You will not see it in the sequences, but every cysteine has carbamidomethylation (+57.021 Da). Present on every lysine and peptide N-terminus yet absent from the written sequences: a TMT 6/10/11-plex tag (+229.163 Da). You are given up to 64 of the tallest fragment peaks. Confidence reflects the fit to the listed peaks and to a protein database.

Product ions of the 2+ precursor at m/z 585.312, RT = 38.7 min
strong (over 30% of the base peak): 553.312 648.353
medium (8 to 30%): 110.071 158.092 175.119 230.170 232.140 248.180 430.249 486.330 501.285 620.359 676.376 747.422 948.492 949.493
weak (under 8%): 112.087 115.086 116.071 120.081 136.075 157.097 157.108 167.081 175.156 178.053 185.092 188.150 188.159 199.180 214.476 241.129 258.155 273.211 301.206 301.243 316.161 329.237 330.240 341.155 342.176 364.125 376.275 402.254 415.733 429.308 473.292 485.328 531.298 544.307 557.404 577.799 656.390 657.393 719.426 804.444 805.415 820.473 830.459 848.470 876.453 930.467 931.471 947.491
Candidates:
- AEAFVTM[Oxidation]R 0.99
Chemical formula: C48[13C]4H85N12[15N]O15S
Matched intensity: 63%
Cleavages seen: 7 of 7
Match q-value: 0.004
Peak assignments: 112.087 (imm(R-NH3)), 120.081 (imm(F)), 157.108 (y1-H2O), 158.092 (y1-NH3), 175.119 (y1), 230.170 (cleaved tag), 258.155 (y2-CH4SO), 273.211 (a1), 301.206 (b1), 402.254 (a2), 430.249 (b2), 473.292 (a3), 501.285 (b3), 553.312 (prec-CH4SO++), 620.359 (a4), 648.353 (b4), 676.376 (y6-CH4SO), 719.426 (a5), 747.422 (b5), 805.415 (y7-CH4SO), 820.473 (a6), 830.459 (b6-H2O), 848.470 (b6)

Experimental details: Digestion was done with trypsin.